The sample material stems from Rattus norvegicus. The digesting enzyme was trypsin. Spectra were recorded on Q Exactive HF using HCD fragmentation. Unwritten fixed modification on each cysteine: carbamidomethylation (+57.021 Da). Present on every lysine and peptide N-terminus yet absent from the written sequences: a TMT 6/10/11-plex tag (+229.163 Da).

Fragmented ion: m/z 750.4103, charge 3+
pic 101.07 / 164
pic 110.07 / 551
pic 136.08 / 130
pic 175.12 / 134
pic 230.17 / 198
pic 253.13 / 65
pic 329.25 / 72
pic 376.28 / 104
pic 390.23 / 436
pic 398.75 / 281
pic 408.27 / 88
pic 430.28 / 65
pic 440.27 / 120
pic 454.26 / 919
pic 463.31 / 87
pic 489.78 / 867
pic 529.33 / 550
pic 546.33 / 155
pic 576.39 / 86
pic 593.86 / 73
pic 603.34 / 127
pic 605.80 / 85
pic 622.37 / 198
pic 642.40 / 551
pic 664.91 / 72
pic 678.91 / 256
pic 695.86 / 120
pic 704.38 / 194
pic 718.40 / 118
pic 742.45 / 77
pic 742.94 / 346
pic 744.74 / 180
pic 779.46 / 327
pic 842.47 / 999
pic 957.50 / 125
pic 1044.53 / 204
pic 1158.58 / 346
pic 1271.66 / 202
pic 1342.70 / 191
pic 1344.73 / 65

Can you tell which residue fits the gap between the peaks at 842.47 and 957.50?
The separation is 115.03, consistent with aspartate (D) at residue mass 115.03.

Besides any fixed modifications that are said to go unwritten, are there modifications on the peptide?
No modifications to list.

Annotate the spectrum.
imm. Q 101.07; imm. H 110.07; y1 175.12; cleaved tag 230.17; b5++ 390.23; y4 430.28; b6++ 454.26; b7++ 489.78; b8++ 546.33; b9++ 603.34; b4 642.40; b11-NH3++ 695.86; b11++ 704.38; p-NH3+++ 744.74; b5 779.46; y8 842.47; y9 957.50; y10 1044.53; y11 1158.58; y12 1271.66; y13 1342.70

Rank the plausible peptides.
{"VAEIHQALNSDPTDVAALR": "very strong, 99%"}

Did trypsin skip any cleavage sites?
Missed sites: 0.

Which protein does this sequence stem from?
TBC1 domain family member 20 (Tbc1d20, F7EVY6), residues 32 to 50.